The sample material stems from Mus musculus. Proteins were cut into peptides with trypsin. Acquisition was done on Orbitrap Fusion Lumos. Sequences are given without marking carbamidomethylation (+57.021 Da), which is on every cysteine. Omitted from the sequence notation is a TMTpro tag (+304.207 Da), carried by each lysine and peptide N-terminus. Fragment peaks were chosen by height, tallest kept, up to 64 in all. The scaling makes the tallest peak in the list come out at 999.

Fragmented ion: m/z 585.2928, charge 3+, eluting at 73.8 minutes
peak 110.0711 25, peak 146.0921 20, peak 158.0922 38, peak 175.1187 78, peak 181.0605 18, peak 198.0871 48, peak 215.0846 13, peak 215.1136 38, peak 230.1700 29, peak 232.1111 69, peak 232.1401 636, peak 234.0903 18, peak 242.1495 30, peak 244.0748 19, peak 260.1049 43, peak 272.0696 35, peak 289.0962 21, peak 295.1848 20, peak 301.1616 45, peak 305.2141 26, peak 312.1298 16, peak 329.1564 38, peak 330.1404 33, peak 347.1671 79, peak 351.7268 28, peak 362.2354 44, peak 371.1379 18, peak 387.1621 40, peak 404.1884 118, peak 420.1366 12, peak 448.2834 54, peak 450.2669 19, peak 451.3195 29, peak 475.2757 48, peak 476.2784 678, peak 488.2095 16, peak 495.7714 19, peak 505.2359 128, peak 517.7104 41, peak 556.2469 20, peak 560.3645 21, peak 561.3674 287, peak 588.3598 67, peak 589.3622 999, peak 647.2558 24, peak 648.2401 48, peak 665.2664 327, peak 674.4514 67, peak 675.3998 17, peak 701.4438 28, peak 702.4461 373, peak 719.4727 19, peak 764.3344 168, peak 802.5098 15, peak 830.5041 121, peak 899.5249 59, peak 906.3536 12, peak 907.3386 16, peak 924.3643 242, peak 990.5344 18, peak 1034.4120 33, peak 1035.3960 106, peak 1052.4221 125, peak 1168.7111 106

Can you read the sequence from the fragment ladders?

The 3+ precursor at m/z 585.2928 corresponds to a neutral mass of 1752.857 Da.

We read the y series from the C-terminus, starting from water plus a proton (19.018):
y1 175.1187: +156.1009 = R
y2 232.1401: +57.0214 = G
y3 347.1671: +115.0270 = perhaps D
y4 404.1884: +57.0213 = G
y5 505.2359: +101.0475 = T
y6 665.2664: +160.0305 = C(+57.02)
y7 764.3344: +99.0680 = V
y8 924.3643: +160.0299 = C(+57.02)
y9 1052.4221: +128.0578 = Q
Difference between MH+ and the last y ion: 701.44 = a gap of unknown composition

b series (read from the N-terminus; start 1.007, a proton):
b1 362.2354: +361.2281 = G with the terminal +304.21
b2 476.2784: +114.0430 = N
b3 589.3622: +113.0838 = L/I
b4 702.4461: +113.0839 = L/I
b5 830.5041: +128.0580 = Q
b6 990.5344: +160.0303 = C(+57.02)

These steps get as far as GNLLQCVCTG[115.0270 Da]GR, leaving the gaps open. Leu and Ile weigh the same, so both are written L.

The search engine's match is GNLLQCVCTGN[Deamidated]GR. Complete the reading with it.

N[Deamidated] accounts for the 115.0270 gap (calc. 115.027).
Peptide mass: 1752.857 Da (calculated).

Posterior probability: 0.99
Peak identities:
mz,ion
158.09,y1-17
175.12,y1
215.11,y2-17
232.11,internal CV-28
232.14,y2
242.15,internal LQ
260.10,internal CV
289.10,internal QC
305.21,whole tag
329.16,y3-18
330.14,y3-17
347.17,y3
362.24,b1
387.16,y4-17
404.19,y4
420.14,internal CVC
448.28,a2
476.28,b2
488.21,y5-17
505.24,y5
517.71,y9-18^2+
561.37,a3
589.36,b3
647.26,y6-18
648.24,y6-17
665.27,y6
674.45,a4
702.45,b4
764.33,y7
802.51,a5
830.50,b5
906.35,y8-18
907.34,y8-17
924.36,y8
990.53,b6
1034.41,y9-18
1035.40,y9-17
1052.42,y9